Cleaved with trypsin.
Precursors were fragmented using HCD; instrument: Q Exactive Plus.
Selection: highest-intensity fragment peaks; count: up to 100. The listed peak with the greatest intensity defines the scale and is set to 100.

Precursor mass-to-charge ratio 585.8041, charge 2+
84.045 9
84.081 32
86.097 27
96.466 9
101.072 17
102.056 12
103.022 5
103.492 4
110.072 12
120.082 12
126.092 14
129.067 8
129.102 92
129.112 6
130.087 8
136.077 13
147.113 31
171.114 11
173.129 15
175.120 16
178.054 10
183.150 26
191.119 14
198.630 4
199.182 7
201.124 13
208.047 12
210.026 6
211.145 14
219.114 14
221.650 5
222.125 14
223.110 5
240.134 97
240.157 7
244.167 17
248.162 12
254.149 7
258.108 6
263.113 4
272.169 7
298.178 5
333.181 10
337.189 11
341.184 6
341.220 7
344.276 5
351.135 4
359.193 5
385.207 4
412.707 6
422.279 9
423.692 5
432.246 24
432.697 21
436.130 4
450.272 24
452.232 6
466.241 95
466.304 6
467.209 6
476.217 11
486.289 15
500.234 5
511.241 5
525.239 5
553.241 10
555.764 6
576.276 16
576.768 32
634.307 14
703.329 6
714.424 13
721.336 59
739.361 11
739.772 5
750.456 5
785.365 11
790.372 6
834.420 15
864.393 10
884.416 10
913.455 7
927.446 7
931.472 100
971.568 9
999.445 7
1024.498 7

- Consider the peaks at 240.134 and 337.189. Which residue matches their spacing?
  gap=97.055; residue=proline (P); residue mass=97.053

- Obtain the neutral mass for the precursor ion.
  The expression (m/z − 1.00728) × 2 evaluates to 1169.594 Da.

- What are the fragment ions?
  84.045 -> a1; 84.081 -> immonium K-17; 101.072 -> immonium Q; 102.056 -> immonium E; 129.102 -> y1-18; 130.087 -> y1-17; 147.113 -> y1; 222.125 -> b2-18; 223.110 -> b2-17; 240.134 -> b2; 333.181 -> y3; 337.189 -> b3; 385.207 -> internal PVST; 432.246 -> y4; 466.241 -> y9^2; 500.234 -> internal PVSTD; 739.361 -> b7; 834.420 -> y8; 913.455 -> y9-18; 931.472 -> y9; 1024.498 -> b10

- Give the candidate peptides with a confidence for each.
  (-17.03)-QKPVSTDVGEK [0.95]

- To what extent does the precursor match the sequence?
  Referenced to the computed m/z of 585.8037, the error is +0.7 ppm.